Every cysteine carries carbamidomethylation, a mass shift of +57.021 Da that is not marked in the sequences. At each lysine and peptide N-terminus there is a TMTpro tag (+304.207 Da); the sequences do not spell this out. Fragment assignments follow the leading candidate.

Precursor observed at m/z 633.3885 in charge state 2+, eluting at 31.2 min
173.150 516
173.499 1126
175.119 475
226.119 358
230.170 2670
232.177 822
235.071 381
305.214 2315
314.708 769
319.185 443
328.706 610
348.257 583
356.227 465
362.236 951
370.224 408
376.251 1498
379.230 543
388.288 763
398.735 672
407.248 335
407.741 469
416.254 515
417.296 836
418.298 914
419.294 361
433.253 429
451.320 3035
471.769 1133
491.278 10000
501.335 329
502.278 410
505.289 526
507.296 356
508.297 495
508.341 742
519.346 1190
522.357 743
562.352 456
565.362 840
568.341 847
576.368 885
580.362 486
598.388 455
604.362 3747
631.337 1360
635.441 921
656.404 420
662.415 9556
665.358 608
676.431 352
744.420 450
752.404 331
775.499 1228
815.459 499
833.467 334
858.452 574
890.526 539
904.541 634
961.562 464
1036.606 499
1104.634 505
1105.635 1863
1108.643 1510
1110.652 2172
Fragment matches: 491.278 is b2; 662.415 is y4; 604.362 is b3; 451.320 is y1; 305.214 is whole tag; 376.251 is b1; 775.499 is y5; 576.368 is a3; 565.362 is y3; 508.341 is y2; 348.257 is a1; 890.526 is y6; 815.459 is b6
Ranking:
- ADIPGGK (very high, 99%)
Modifications: only the fixed ones
Calculated mass: 1264.7636 Da
Mass error: -0.9 ppm
Share of listed intensity explained: 49%
From protein: Serpin family F member 2 (Serpinf2, A0A8I6AQI7)
Residues: 532-538
Organism: Rattus norvegicus
Stretches of unproven order: none

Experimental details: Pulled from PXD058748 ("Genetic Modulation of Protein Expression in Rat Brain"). The biological material was derived from Rattus norvegicus. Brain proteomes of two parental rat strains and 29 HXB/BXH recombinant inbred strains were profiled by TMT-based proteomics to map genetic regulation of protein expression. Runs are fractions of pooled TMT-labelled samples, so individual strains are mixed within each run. Digestion was done with trypsin. Peptides were fragmented with HCD and the spectra were recorded on Orbitrap Fusion.